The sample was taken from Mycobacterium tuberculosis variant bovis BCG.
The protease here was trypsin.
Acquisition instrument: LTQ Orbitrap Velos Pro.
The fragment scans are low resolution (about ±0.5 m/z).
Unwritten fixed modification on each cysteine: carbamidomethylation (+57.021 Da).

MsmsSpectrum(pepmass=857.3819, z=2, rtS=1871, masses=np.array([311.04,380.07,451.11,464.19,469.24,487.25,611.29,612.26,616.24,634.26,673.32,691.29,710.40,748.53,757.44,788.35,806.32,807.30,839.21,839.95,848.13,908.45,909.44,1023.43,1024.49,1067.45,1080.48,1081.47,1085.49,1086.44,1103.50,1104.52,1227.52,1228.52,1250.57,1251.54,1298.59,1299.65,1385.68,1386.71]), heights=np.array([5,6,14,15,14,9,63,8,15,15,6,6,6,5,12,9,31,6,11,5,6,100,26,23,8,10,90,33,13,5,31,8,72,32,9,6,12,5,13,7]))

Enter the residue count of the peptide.
Residue count: 15.

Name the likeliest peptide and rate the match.
EAQSAFGDPTVFCER, probability 99%

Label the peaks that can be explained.
y3 464.19
y4 611.29
y5 710.40
y7 908.45
y8 1023.43
y9 1080.48
y10 1227.52
y11 1298.59
y12 1385.68
y13++ 757.44
b5 487.25
b6 634.26
b7 691.29
b8 806.32
b11 1103.50
b12 1250.57
y13-H2O++ 748.53
b3-H2O 311.04
b5-H2O 469.24
b6-H2O 616.24
b7-H2O 673.32
b8-H2O 788.35
b11-H2O 1085.49
y4 13C 612.26
b8 13C 807.30
y7 13C 909.44
y8 13C 1024.49
y9 13C 1081.47
b11 13C 1104.52
y10 13C 1228.52
b12 13C 1251.54
y11 13C 1299.65
y12 13C 1386.71